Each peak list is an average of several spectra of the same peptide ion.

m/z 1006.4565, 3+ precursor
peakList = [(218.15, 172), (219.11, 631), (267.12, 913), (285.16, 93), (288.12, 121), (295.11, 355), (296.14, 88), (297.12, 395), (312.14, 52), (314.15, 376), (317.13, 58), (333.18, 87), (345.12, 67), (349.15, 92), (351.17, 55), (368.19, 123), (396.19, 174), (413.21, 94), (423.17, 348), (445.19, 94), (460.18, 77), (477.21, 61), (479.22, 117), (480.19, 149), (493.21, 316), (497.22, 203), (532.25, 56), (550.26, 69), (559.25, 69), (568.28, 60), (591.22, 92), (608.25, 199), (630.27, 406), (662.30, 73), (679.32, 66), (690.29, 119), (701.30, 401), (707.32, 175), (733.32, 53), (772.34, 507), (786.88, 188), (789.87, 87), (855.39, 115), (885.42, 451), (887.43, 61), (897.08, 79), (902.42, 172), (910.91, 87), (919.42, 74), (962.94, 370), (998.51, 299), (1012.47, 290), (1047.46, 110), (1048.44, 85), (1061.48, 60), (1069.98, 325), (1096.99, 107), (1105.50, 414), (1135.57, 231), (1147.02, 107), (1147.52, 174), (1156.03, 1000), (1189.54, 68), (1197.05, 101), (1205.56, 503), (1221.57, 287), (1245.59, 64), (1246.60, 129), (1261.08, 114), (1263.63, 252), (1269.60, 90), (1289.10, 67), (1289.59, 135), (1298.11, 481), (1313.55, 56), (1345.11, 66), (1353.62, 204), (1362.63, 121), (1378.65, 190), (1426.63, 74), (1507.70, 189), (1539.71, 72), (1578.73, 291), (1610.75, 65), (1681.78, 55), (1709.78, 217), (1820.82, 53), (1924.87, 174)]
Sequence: YMQGQVTADVSQMAEDQHLLAAHC[Carbamidomethyl]DAK
Certainty: 0.99
Calculated monoisotopic mass: 3016.3477 Da; Intensity explained: 76%; Bonds covered: 24 of 26; Protein match: tRNA-modifying protein YgfZ (ygfZ, P0ADE8); Position in protein: 40-66
Matched peaks:
- 1156.03: y21(2+)
- 267.12: a2
- 772.34: y7
- 1205.56: y22(2+)
- 1298.11: y24(2+)
- 885.42: y8
- 1105.50: y20(2+)
- 630.27: y5
- 701.30: y6
- 314.15: int(QGQ)
- 962.94: y17(2+)
- 295.11: b2
- 423.17: b3
- 1069.98: y19(2+)
- 493.21: y4
- 998.51: y9
- 1578.73: y14
- 1012.47: y18(2+)
- 1263.63: y11
- 1135.57: y10
- 1709.78: y15
- 1353.62: y25-NH3(2+)
- 608.25: b5
- 1378.65: y12
- 1507.70: y13
- 707.32: b6
- 1924.87: y17
- 1147.52: y21-NH3(2+)
- 218.15: y2
- 480.19: b4
- 1289.59: y24-NH3(2+)
- 1246.60: y11-NH3
- 288.12: int(TAD)
- 690.29: b6-NH3
- 855.39: y15(2+)
- 1261.08: y23-NH3(2+)
- 1096.99: y20-NH3(2+)
- 1147.02: y21-H2O(2+)
- 1197.05: y22-NH3(2+)
- 413.21: int(QGQV)
- 445.19: int(MQGQ)
- 285.16: int(GQV)
- 591.22: b5-NH3
- 1269.60: y23(2+)
- 910.91: y16-NH3(2+)
- 789.87: y14(2+)
- 333.18: y3
- 460.18: int(QMAE)
- 919.42: y16(2+)
- 1289.10: y24-H2O(2+)
- 679.32: a6
- 1061.48: y19-NH3(2+)
- 568.28: y10(2+)
- 317.13: int(MQG)
- 1820.82: y16-NH3

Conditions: Sample origin: Escherichia coli. Ions fragmented via HCD.